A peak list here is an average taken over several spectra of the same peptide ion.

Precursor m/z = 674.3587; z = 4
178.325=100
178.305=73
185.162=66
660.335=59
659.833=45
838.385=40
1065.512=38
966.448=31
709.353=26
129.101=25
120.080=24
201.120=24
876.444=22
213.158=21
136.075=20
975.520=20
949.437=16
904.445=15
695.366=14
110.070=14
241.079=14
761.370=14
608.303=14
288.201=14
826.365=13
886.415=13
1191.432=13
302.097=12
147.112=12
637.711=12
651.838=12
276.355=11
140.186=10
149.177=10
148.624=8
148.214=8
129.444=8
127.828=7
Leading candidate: VLPITIHGDAAVTGQGVVQETLNM[+15.9949]SK - 0.90
Monoisotopic mass: 2693.4058 Da
Residues whose order the peaks leave open: V1-L2, P3-V17, L22-S25
Fragment annotation: immonium H (110.070); y1-H2O (129.101); y1 (147.112); a2 (185.162); b2 (213.158); y5 (608.303); y6 (709.353); y7 (838.385); y8 (966.448); y9 (1065.512)

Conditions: Organism of origin: Escherichia coli. The technique used to fragment the peptides was HCD.